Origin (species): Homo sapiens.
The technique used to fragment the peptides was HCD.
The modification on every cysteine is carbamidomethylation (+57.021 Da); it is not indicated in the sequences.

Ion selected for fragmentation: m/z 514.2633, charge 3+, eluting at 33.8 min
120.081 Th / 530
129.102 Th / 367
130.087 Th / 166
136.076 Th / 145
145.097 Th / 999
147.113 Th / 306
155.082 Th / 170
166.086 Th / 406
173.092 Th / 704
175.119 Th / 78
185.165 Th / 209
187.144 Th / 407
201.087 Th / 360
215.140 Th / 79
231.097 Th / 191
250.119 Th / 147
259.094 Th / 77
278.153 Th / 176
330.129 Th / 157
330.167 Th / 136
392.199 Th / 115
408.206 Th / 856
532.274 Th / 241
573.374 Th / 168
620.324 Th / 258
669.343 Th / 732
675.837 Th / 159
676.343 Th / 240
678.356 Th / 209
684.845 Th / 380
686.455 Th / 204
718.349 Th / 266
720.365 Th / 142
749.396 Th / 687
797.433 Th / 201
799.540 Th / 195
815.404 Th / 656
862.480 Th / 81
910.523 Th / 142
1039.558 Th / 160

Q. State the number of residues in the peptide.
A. A total of 13 residues.

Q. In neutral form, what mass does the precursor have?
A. Multiplying (m/z − 1.00728) by 3 gives a neutral mass of 1539.768 Da.

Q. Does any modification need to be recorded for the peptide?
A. No, none to report.

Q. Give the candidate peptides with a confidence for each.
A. TAEAEELKPFFMK (99%)

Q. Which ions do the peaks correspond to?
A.
m/z 120.081: imm(F)
m/z 129.102: y1-H2O+
m/z 130.087: y1-NH3+
m/z 145.097: a2+
m/z 147.113: y1+
m/z 155.082: b2-H2O+
m/z 173.092: b2+
m/z 201.087: int. AE
m/z 231.097: int. EE-CO
m/z 259.094: int. EE
m/z 278.153: y2+
m/z 330.129: int. EAE
m/z 392.199: int. PFF
m/z 620.324: y10++
m/z 669.343: y5+
m/z 675.837: y11-H2O++
m/z 676.343: y11-H2O++ isotope
m/z 684.845: y11++
m/z 720.365: y12++
m/z 797.433: y6+
m/z 910.523: y7+
m/z 1039.558: y8+

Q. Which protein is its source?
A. Sterol O-acyltransferase 1 (SOAT1, P35610), residues 55 to 67.

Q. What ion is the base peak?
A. That peak, m/z 145.097, is a2+: the first 2 residues (TA), charge 1+, minus CO.